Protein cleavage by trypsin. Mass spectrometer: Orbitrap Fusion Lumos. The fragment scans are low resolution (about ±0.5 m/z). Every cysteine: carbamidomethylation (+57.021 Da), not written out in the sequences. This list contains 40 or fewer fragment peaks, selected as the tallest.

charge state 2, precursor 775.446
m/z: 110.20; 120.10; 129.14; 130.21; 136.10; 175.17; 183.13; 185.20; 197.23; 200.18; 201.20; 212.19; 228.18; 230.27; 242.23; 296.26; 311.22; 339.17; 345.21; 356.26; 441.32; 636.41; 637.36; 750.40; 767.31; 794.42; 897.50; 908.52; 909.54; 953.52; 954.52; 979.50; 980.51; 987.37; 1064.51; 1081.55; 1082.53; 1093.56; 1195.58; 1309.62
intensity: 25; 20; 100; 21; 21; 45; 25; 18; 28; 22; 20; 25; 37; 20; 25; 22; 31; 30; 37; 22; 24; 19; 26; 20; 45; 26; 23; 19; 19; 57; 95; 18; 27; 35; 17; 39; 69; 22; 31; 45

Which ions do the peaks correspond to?
y1+ +R 175.17, y3+ +GL 345.21, y8+ 953.52, y9+ +Q 1081.55, b2+ +KL 242.23, b3+ +N 356.26, y9-NH3+ 1064.51, b3-NH3+ 339.17, b6-NH3+ 637.36, b8-NH3+ 897.50, a4+ 441.32, y5+ or b6-H2O+ 636.41, precursor-NH3++ 767.31, immonium F 120.10, immonium Y 136.10

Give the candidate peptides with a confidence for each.
KLNLQGFLYQGLR (0.99)

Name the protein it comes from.
Uncharacterized protein (SPN3US_0112, G5DEK5), residues 30 to 42.

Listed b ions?
b2 and b3.

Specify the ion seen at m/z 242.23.
m/z 242.23 = b2+; the first 2 residues (KL), charge 1+.

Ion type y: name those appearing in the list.
y1, y3, y8 and y9.